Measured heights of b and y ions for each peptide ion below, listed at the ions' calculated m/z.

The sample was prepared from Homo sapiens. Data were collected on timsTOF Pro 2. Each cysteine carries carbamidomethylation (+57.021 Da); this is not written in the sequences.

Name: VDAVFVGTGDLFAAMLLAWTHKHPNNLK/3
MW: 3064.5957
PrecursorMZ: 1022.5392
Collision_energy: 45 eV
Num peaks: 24
215.103 622 b2
286.140 784 b3
385.208 722 b4
532.277 784 b5
585.336 515 y5
631.345 999 b6
688.366 77 b7
722.394 361 y6
789.414 615 b8
846.436 500 b9
887.483 423 y15++
996.535 461 y17++
1088.596 430 y9
1110.591 999 y19++
1139.102 692 y20++
1189.625 776 y21++
1218.136 661 y22++
1267.670 330 y23++
1274.675 200 y10
1341.205 792 y24++
1345.712 369 y11
1390.739 546 y25++
1458.796 223 y12
1483.771 669 y27++

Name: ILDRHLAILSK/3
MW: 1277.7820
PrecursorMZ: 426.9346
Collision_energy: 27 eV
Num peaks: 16
234.145 215 y2
318.185 753 b5++
322.721 77 y6++
347.229 288 y3
410.245 784 b7++
466.787 465 b8++
469.301 450 y8++
498.303 284 b4
523.329 622 b9++
526.814 661 y9++
531.350 261 y5
583.356 500 y10++
635.362 999 b5
748.446 196 b6
819.484 380 b7
932.568 280 b8

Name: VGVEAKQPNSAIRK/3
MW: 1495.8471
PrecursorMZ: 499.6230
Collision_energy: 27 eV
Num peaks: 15
256.166 349 b3
416.298 505 y3
457.264 345 y8++
487.335 886 y4
521.312 367 y9++
556.830 658 y10++
574.367 487 y5
621.352 621 y11++
670.886 458 y12++
688.410 87 y6
699.397 999 y13++
785.463 389 y7
913.521 203 y8
923.495 265 b9
1041.616 178 y9

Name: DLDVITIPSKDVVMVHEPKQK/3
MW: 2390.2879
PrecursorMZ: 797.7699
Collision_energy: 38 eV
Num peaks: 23
229.118 578 b2
344.145 634 b3
443.214 426 b4
500.319 310 y4
556.298 430 b5
599.322 389 b11++
629.362 361 y5
657.345 328 b6
698.390 522 b13++
766.421 402 y6
770.429 217 b7
811.440 999 y14++
865.489 458 y7
867.482 541 b8
867.982 500 y15++
918.506 338 y16++
975.048 518 y17++
996.530 402 y8
1024.582 402 y18++
1082.096 467 y19++
1082.609 278 b10
1095.598 301 y9
1296.705 559 b12

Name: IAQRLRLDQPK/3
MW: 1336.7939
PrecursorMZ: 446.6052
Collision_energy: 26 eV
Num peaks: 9
244.166 252 y2
372.224 289 y3
469.288 141 b4
483.796 999 b8++
487.251 525 y4
547.825 535 b9++
582.372 323 b5
596.352 407 b10++
612.862 474 y10++

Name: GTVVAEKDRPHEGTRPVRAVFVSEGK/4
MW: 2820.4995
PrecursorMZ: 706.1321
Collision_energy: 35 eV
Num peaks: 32
204.134 468 y2
258.145 657 b3
333.177 720 y3
357.213 472 b4
420.209 338 y4
428.250 580 b5
478.762 671 b9++
519.277 234 y5
557.293 274 b6
594.840 855 y11++
595.817 580 b11++
660.339 419 b12++
666.346 239 y6
739.373 279 b14++
751.926 419 y14++
765.414 288 y7
800.415 508 b8
816.447 999 y15++
817.424 607 b15++
836.451 414 y8
884.976 149 y16++
933.503 324 y17++
956.516 342 b9
992.552 477 y9
1011.553 423 y18++
1078.588 54 b20++
1152.122 549 b21++
1188.674 585 y11
1190.628 599 b11
1197.635 216 y21++
1201.656 153 b22++
1319.670 657 b12

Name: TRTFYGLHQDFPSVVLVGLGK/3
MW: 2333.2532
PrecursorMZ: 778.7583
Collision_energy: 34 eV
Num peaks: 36
258.156 558 b2
317.218 639 y3
374.240 404 y4
473.308 267 y5
484.811 392 y10++
488.754 275 b8++
506.272 271 b4
552.783 477 b9++
586.392 279 y6
610.296 999 b10++
669.336 235 b5
679.888 542 y13++
683.831 995 b11++
685.461 239 y7
726.357 655 b6
732.357 445 b12++
748.417 582 y14++
775.873 324 b13++
784.529 93 y8
825.407 477 b14++
839.441 461 b7
871.561 279 y9
874.941 602 b15++
931.483 332 b16++
968.614 522 y10
976.500 154 b8
981.018 336 b17++
1009.528 562 b18++
1039.059 437 y19++
1066.070 315 b19++
1094.581 275 b20++
1115.682 243 y11
1219.585 255 b10
1230.709 336 y12
1358.768 109 y13
1366.654 210 b11

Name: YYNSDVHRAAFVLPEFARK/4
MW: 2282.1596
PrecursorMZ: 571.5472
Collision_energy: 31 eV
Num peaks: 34
261.163 169 y4++
325.685 69 y5++
327.134 64 b2
374.211 293 y6++
374.251 49 y3
430.753 89 y7++
440.185 16 b7++
441.177 42 b3
518.236 13 b8++
521.319 150 y4
528.209 34 b4
553.754 114 b9++
589.273 341 b10++
643.236 68 b5
650.362 80 y5
662.807 377 b11++
702.909 69 y12++
712.341 113 b12++
742.304 43 b6
747.415 999 y6
768.883 42 b13++
771.439 54 y13++
820.973 51 y14++
860.499 113 y7
878.486 64 y15++
879.363 40 b7
922.002 63 y16++
959.567 11 y8
979.024 42 y17++
1035.464 40 b8
1106.636 41 y9
1177.538 53 b10
1324.607 29 b11
1423.675 57 b12

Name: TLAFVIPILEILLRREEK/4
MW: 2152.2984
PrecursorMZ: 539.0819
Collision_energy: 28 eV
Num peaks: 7
433.245 569 b4
532.313 790 b5
593.351 879 y9++
649.893 999 y10++
754.962 967 y12++
797.011 809 b14++
811.504 63 y13++

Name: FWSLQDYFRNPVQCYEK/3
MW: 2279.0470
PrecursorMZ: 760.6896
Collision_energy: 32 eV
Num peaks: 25
334.155 470 b2
421.187 178 b3
439.219 108 y3
462.218 174 y7++
534.271 210 b4
597.290 41 y9++
599.249 102 y4
622.298 200 b9++
662.330 112 b5
670.824 200 y10++
727.308 125 y5
752.356 276 y11++
777.357 106 b6
777.380 82 b12++
809.870 300 y12++
841.410 214 b13++
873.899 170 y13++
923.429 92 y7
930.441 270 y14++
940.420 139 b7
973.957 999 y15++
1037.472 274 y8
1066.997 110 y16++
1067.478 260 b16++
1340.642 78 y10

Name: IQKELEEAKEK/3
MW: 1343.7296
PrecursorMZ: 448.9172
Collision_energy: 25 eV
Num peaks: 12
276.155 754 y2
404.250 224 y3
475.287 714 y4
552.301 999 y9++
604.330 679 y5
612.372 632 b5
616.330 822 y10++
733.373 598 y6
741.414 544 b6
846.457 320 y7
941.494 619 b8
975.499 238 y8